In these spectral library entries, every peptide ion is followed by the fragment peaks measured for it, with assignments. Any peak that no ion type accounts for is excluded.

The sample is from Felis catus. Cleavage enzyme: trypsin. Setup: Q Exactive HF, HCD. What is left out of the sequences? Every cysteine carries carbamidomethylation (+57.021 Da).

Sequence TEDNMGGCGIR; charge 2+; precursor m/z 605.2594
84.045 <21> [E-H2O immonium]
86.097 <11> [L/I immonium]
102.056 <22> [E immonium]
104.053 <13> [M immonium]
112.087 <7> [R-NH3 immonium]
133.043 <14> [C(cam) immonium]
175.119 <56> [y1]
203.103 <100> [a2]
213.087 <9> [b2-H2O]
231.098 <51> [b2]
345.224 <13> [y3]
346.124 <16> [b3]
562.277 <24> [y5]
619.299 <99> [y6]
750.342 <32> [y7]
864.382 <30> [y8]
962.380 <12> [y9-NH3]
979.412 <52> [y9]
Reliability: 99%

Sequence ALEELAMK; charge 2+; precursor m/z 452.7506
84.045 <5> [E-H2O immonium]
84.081 <11> [K-NH3 immonium]
86.097 <100> [L/I immonium]
102.056 <4> [E immonium]
104.053 <4> [M immonium]
129.102 <22> [y1-H2O]
130.086 <13> [y1-NH3]
147.113 <30> [y1]
157.134 <38> [a2]
185.129 <9> [b2]
261.127 <5> [y2-NH3]
278.153 <9> [y2]
349.190 <4> [y3]
462.274 <4> [y4]
720.360 <5> [y6]
Reliability: 99%